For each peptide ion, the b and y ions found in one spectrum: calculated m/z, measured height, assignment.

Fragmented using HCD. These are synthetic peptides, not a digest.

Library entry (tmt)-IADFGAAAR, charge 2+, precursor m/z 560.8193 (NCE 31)
175.119 34 y1
317.193 2 y3
343.254 23 b1
414.291 7 b2
445.252 3 y5
529.318 85 b3
592.320 100 y6
676.387 3 b4
707.347 8 y7
733.408 18 b5
778.384 36 y8
804.445 25 b6
875.482 23 b7
946.520 20 b8

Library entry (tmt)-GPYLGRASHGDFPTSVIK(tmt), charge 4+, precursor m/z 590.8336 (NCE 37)
245.184 2 y2++
287.192 2 b1
376.276 49 y1
390.219 2 b9+++
409.226 1 b10+++
437.284 3 y6++
447.568 44 b11+++
489.360 58 y2
496.591 11 b12+++
516.295 3 b8++
528.942 9 b13+++
547.308 4 b3
548.640 1 y13+++
584.825 6 b9++
588.428 14 y3
613.336 4 b10++
660.392 3 b4
665.372 2 y10++
670.849 100 b11++
675.460 23 y4
744.383 45 b12++
776.508 12 y5
792.910 2 b13++
843.433 3 b14++
873.561 4 y6
886.950 4 b15++

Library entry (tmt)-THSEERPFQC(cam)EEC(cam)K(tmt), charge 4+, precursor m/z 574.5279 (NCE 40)
234.642 18 b2++
268.657 9 y2++
278.158 12 b3++
323.837 2 b6+++
331.218 21 b1
342.679 7 b4++
356.187 2 b7+++
376.276 87 y1
405.210 7 b8+++
407.201 4 b5++
447.896 18 b9+++
468.277 23 b2
485.251 17 b6++
533.778 5 b7++
536.306 100 y2
555.309 5 b3
607.312 37 b8++
665.349 49 y3
671.341 58 b9++
684.351 13 b4
751.356 12 b10++
794.392 15 y4
806.376 2 y10++
813.394 7 b5
815.878 10 b11++
870.898 2 y11++
880.399 2 b12++
914.414 2 y12++
954.422 7 y5
969.495 2 b6

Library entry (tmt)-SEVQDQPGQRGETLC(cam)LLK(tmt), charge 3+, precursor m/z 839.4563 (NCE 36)
317.202 9 b1
376.276 46 y1
446.245 26 b2
489.360 16 y2
545.313 15 b3
602.444 9 y3
659.889 2 y9++
673.372 14 b4
677.849 7 b10++
752.429 4 y11++
762.474 14 y4
770.881 6 b12++
788.399 100 b5
800.956 17 y12++
864.985 67 y13++
875.559 7 y5
877.947 3 b14++
916.457 31 b6
922.499 5 y14++
957.962 12 b15++
976.606 9 y6
986.528 9 y15++
1014.505 11 b16++
1036.062 7 y16++
1070.532 4 b8
1071.047 9 b17++
1100.583 5 y17++
1105.649 2 y7
1162.670 13 y8
1198.590 2 b9
1354.691 3 b10

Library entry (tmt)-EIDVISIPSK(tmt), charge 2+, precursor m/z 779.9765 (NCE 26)
359.213 16 b1
376.276 12 y1
463.308 1 y2
472.297 14 b2
560.361 100 y3
587.324 47 b3
673.445 10 y4
686.392 25 b4
760.477 33 y5
799.476 31 b5
873.561 17 y6
886.508 17 b6
972.629 19 y7
999.592 22 b7
1087.656 7 y8
1183.677 1 b9
1200.740 5 y9

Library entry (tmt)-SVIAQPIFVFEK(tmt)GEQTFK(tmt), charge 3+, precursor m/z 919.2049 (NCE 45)
317.202 90 b1
376.276 32 y1
416.271 100 b2
441.250 3 y5++
523.344 17 y2
529.355 90 b3
600.392 63 b4
624.392 10 y3
648.390 3 y7++
728.450 64 b5
752.450 7 y4
835.980 2 y10++
881.493 3 y5
938.514 15 y6
1014.582 2 y13++
1066.611 3 b15++
1085.656 3 b8
1184.724 2 b9
1295.772 2 y7
1571.883 2 y9

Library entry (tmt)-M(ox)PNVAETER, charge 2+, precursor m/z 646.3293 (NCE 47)
175.119 100 y1
304.162 14 y2
377.206 15 b1
405.209 38 y3
534.252 7 y4
588.301 7 b3
605.289 15 y5
687.370 5 b4
704.357 10 y6
818.400 9 y7
915.453 60 y8

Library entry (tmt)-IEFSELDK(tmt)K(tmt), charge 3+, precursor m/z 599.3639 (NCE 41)
343.254 54 b1
367.270 100 y2++
376.276 45 y1
424.784 8 y3++
472.297 70 b2
481.326 19 y4++
545.847 6 y5++
589.363 15 y6++
619.365 24 b3
662.897 21 y7++
706.397 20 b4
710.908 4 b8++
727.419 29 y8++
733.534 18 y2
835.440 31 b5
848.561 8 y3
948.524 10 b6
961.645 7 y4
1063.551 40 b7
1090.687 3 y5
1177.719 7 y6
1324.788 3 y7
1453.830 3 y8

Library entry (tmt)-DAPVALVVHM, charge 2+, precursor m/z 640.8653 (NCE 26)
287.117 58 y2
345.197 3 b1
386.186 18 y3
416.234 4 b2
485.254 4 y4
566.340 48 b9++
612.355 4 b4
669.375 2 y6
683.393 18 b5
796.477 32 b6
865.496 1 y8
895.545 53 b7
936.534 2 y9
994.613 100 b8

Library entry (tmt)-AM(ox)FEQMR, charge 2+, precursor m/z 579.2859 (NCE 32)
175.119 100 y1
301.207 22 b1
306.159 6 y2
434.218 36 y3
448.243 9 b2
595.311 12 b3
710.329 13 y5
724.354 30 b4
852.412 25 b5
857.364 7 y6
983.453 19 b6

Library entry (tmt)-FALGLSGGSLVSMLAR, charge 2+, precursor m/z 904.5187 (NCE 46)
175.119 73 y1
246.156 12 y2
359.240 6 y3
377.239 100 b1
448.276 73 b2
490.281 6 y4
561.360 29 b3
577.313 6 y5
618.381 57 b4
676.381 6 y6
731.465 29 b5
789.465 6 y7
818.497 10 b6
875.519 6 b7
932.540 12 b8
933.519 6 y9
990.540 7 y10
1019.572 27 b9
1077.572 10 y11
1247.678 10 y13
1360.762 5 y14